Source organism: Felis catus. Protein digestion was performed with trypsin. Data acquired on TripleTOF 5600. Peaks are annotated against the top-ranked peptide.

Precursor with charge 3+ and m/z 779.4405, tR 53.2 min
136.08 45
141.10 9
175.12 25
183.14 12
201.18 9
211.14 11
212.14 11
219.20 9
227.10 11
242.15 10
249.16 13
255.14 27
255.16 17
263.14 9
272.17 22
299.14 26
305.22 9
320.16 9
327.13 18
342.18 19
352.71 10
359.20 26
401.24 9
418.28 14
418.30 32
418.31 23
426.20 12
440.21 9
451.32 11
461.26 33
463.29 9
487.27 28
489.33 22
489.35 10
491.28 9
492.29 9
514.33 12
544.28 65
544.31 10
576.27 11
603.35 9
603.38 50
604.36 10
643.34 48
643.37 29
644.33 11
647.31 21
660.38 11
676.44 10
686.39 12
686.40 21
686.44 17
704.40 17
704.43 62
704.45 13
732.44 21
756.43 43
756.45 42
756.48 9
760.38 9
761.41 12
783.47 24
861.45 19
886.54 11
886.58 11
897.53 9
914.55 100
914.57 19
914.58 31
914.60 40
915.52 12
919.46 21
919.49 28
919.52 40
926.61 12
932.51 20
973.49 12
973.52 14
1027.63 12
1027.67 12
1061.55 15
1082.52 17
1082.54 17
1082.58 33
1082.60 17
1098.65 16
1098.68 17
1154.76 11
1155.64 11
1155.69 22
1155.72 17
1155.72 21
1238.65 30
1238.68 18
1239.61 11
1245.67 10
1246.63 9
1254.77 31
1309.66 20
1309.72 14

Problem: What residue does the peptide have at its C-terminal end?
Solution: R, arginine.

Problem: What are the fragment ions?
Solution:
136.08 → immonium Y
175.12 → y1
255.14 → y2-NH3
272.17 → y2
359.20 → y3
418.30 → b1
487.27 → y5
489.33 → b2
544.28 → y6
603.38 → b3
643.34 → y7
686.40 → b4-H2O
704.43 → b4
756.43 → y8
783.47 → b5-H2O
897.53 → b6-NH3
914.57 → b6
919.49 → y9
1027.63 → b7
1082.58 → y10
1098.68 → b8
1155.69 → b9
1238.65 → y12
1254.77 → b10

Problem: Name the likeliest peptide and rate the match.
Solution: [iTRAQ8plex]-LANTPLIAGVYYIVGGASPR - 99%

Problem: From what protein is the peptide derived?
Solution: N-acylethanolamine-hydrolyzing acid amidase (NAAA, A0ABI7X3X2), residues 250 to 269.

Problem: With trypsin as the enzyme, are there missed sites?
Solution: None present.